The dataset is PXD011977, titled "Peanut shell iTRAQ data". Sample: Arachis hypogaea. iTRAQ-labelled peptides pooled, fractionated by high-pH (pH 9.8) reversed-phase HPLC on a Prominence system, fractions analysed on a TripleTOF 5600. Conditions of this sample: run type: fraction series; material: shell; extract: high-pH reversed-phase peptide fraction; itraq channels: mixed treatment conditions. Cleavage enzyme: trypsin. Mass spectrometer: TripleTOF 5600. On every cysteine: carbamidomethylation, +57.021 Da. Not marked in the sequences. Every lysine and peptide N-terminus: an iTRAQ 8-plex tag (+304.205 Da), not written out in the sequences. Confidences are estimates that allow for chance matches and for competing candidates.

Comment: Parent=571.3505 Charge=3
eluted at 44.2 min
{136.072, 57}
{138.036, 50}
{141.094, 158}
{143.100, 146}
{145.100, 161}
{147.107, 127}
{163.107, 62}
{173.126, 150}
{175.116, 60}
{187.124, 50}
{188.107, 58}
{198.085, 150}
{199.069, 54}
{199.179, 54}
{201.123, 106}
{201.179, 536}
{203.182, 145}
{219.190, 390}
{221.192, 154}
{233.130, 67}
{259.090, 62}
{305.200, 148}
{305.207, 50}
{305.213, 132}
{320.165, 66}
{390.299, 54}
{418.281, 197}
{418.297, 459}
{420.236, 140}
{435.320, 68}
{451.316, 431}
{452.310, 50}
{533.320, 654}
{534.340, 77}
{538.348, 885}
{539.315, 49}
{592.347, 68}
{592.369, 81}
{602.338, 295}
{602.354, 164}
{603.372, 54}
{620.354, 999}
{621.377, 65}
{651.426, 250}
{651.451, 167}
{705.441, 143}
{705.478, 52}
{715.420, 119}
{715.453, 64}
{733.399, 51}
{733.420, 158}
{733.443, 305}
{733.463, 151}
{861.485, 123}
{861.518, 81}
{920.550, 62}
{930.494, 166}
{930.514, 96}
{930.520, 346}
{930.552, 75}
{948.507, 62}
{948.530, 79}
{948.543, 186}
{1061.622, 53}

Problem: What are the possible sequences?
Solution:
1) LDSLQSLLSK (very strong, 99%)

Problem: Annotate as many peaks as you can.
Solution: 620.354 = b3+, 538.348 = y2+, 533.320 = b2+, 418.297 = b1+, 451.316 = y1+, 930.520 = b6-H2O+, 733.443 = b4+, 602.338 = b3-H2O+, 651.426 = y3+, 173.126 = internal SL-CO, 705.441 = a4+, 305.213 = cleaved tag, 861.485 = b5+, 715.420 = b4-H2O+, 201.123 = internal SL, 592.369 = a3+, 948.530 = b6+, 390.299 = a1+, 1061.622 = b7+

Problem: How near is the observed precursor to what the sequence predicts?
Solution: The mass error is -2.6 ppm, as the calculated m/z is 571.3520.

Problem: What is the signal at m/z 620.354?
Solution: Identity of m/z 620.354: b3+ - the first 3 residues (LDS), charge 1+.

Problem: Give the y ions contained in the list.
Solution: y1, y2 and y3.

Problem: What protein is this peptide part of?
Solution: t-SNARE coiled-coil homology domain-containing protein (Ahy_A01g004673, A0A445EWR8), residues 69 to 78; the same sequence is also encoded elsewhere (other genes: 3).